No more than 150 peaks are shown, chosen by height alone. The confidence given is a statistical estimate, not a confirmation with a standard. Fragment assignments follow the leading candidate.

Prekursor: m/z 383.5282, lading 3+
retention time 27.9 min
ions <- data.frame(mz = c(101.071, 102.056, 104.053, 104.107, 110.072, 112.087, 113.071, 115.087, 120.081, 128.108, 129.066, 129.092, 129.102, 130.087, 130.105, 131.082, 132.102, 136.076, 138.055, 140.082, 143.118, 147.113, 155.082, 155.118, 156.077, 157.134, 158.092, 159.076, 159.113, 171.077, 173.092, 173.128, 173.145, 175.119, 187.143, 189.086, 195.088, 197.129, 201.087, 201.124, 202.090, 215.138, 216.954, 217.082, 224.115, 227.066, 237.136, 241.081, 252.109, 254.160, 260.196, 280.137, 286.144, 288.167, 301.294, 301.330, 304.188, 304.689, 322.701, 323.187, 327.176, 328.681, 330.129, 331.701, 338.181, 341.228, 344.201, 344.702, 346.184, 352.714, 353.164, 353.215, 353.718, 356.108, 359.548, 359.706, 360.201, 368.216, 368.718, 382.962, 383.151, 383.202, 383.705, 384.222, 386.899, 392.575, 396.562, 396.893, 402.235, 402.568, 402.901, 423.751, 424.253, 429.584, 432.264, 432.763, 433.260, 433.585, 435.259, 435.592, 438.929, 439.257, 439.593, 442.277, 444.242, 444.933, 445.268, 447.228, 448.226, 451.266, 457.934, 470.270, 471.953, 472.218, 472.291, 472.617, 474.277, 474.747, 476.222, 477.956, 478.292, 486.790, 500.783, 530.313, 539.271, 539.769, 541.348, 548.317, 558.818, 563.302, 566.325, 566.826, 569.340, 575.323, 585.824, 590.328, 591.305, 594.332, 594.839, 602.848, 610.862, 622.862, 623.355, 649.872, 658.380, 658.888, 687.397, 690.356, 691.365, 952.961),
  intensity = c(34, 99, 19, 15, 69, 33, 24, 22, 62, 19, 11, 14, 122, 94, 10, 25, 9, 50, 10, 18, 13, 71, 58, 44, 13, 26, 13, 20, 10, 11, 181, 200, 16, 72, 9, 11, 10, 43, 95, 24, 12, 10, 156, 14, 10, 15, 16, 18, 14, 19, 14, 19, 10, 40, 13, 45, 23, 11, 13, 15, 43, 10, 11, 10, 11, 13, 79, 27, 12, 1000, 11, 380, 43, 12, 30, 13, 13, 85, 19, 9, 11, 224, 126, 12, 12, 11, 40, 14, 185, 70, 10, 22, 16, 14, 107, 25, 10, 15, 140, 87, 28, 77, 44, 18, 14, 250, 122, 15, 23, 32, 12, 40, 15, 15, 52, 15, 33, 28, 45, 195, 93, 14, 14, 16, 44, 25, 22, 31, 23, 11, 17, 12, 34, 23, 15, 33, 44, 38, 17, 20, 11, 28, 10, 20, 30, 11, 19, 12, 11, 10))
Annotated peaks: 175.119 y1+ | 338.181 y2+ | 451.266 y3+ | 304.188 y4++ | 352.714 y5++ | 474.747 y7++ | 539.271 y8++ | 201.087 b2+ | 330.129 b3+ | 158.092 y1-NH3+ | 687.397 y5-NH3+ | 344.201 y5-NH3++ | 173.092 a2+ | 530.313 int(PRLY) | 102.056 imm. E | 112.087 imm. R-NH3 | 136.076 imm. Y | 202.090 b2+ isotope | 304.689 y4++ isotope | 344.702 y5-NH3++ isotope | 353.215 y5++ isotope | 353.718 y5++ 2nd isotope | 539.769 y8++ isotope
Best hit: AEEDPRLYR
ID confidence: 0.99
PTMs: none; Calculated monoisotopic mass: 1147.5622 Da; Source protein: Membrane-associated phosphatidylinositol transfer protein 1 (Pitpnm1, O35954); Organism: Mus musculus; Neutral mass: 1147.563 Da; Residues whose order the peaks leave open: none

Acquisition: The biological material was derived from Mus musculus. Recorded for this sample: strain: C57BL/10J; extract: SDS lysate, MED FASP LysC and trypsin digest. Proteins were proteolysed with trypsin. Which instrument and fragmentation? Q Exactive HF and HCD.